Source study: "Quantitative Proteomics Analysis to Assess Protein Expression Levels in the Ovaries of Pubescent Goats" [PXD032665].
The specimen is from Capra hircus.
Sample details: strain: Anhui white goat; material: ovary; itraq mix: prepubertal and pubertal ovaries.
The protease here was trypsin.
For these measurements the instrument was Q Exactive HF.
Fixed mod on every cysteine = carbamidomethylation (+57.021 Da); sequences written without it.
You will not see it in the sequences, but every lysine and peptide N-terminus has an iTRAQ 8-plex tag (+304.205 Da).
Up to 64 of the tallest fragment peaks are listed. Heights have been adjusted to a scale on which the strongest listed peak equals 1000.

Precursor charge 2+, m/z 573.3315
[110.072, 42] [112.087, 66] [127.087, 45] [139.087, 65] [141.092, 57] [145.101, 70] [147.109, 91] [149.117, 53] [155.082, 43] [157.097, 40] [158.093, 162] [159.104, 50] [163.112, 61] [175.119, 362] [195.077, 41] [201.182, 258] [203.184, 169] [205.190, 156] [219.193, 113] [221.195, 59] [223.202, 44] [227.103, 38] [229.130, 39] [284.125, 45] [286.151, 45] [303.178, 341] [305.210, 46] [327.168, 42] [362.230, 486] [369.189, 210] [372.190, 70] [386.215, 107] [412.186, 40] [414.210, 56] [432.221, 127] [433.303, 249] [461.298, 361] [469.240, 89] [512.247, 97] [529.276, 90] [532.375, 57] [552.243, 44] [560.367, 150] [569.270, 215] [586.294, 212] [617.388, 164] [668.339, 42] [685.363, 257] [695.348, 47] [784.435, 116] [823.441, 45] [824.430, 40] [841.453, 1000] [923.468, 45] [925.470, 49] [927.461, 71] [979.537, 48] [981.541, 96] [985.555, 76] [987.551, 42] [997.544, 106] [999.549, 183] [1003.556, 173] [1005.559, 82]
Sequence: GVVGEPQR, 55% or GVVGPEQR, 45%
Two adjacent residues could be the other way round.
Fragment ions for the leading candidate: imm. R-NH3 (112.087), int VG (157.097), y1-NH3 (158.093), y1 (175.119), int EP (227.103), int GEP (284.125), y2-NH3 (286.151), y2 (303.178), cleaved tag (305.210), b1 (362.230), int GEPQ (412.186), a2 (433.303), b2 (461.298), y4-NH3 (512.247), y4 (529.276), a3 (532.375), b3 (560.367), y5-NH3 (569.270), y5 (586.294), b4 (617.388), y6-NH3 (668.339), y6 (685.363), y7 (784.435)